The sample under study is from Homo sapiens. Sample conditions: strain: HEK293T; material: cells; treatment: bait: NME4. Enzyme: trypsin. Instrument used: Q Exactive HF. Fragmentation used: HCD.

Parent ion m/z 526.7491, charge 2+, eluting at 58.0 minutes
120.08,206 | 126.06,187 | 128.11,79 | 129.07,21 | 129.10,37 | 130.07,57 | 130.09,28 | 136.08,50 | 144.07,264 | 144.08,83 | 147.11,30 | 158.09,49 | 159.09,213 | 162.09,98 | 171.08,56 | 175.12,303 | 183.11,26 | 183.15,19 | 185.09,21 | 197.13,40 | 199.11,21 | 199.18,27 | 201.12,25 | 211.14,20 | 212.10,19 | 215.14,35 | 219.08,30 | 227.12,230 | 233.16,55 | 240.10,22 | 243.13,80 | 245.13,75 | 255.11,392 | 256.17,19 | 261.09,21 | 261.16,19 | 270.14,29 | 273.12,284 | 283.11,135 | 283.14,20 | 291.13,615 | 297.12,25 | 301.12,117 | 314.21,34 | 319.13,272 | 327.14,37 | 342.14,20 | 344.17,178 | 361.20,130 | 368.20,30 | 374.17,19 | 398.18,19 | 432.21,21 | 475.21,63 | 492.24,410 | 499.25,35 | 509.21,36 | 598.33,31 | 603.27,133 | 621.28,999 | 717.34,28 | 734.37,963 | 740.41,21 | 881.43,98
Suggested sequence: [+42.0106]-EFIEMWR (0.90)
Modifications: acetylation on the N-terminus; Molecular formula: C49H69N11O13S; Calculated monoisotopic mass: 1051.4797 Da; Precursor error: +3.7 ppm; Share of listed intensity explained: 68%; Backbone bonds with an ion: 6 of 6
Matched peaks: y(4) at 621.28, y(5) at 734.37, a(2) at 291.13, y(3) at 492.24, y(1) at 175.12, b(2) at 319.13, a(1) at 144.07, immonium W at 159.09, immonium F at 120.08, y(2)-NH3 at 344.17, y(4)-H2O at 603.27, y(2) at 361.20, b(2)-H2O at 301.12, y(6) at 881.43, internal IE at 243.13, y(3)-NH3 at 475.21, internal FI-CO at 233.16, y(1)-NH3 at 158.09, internal IE-CO at 215.14, y(5)-NH3 at 717.34, internal EM at 261.09, b(3) at 432.21, internal FI at 261.16, internal IEM at 374.17